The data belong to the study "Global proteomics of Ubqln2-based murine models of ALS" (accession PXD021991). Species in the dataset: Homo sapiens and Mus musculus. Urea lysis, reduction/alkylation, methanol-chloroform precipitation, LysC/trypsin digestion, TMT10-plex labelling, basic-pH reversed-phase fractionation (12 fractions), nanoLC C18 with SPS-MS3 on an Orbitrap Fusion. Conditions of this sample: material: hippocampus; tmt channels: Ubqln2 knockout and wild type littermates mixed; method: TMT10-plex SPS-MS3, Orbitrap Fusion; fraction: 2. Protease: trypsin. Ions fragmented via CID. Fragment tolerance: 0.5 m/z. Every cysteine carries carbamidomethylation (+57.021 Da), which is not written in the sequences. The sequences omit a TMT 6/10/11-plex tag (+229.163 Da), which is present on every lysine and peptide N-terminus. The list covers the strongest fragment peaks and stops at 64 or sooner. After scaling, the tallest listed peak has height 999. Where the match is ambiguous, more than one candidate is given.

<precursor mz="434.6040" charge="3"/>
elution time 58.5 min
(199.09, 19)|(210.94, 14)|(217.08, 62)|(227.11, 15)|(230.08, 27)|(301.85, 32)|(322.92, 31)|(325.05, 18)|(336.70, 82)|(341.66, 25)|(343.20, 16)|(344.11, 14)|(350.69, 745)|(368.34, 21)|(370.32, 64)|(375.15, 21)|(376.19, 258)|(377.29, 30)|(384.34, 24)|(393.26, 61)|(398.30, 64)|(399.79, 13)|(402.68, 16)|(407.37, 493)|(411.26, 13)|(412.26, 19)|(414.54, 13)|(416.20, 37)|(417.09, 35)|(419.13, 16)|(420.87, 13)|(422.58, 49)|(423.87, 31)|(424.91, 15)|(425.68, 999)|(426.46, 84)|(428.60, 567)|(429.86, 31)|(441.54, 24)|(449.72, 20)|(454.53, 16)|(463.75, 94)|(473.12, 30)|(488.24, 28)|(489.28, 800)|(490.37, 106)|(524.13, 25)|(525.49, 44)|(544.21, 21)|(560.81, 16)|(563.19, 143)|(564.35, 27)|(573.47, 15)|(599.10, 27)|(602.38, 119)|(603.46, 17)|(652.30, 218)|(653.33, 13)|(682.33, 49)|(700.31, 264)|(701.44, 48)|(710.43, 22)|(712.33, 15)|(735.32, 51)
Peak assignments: 376.19 (y1); 489.28 (y2); 602.38 (y3); 700.31 (b4); 407.37 (b5++); 350.69 (b4++ or y4++); 463.75 (b6++ or y6++); 428.60 (parent-H2O+++); 490.37 (y2 13C); 603.46 (y3 13C); 701.44 (b4 13C)
Proposed peptide: M[Oxidation]PEPLIK [40%]; alternatively VCPNIIK [35%]
Different peptides fit this precursor.
Measured neutral mass: 1300.790 Da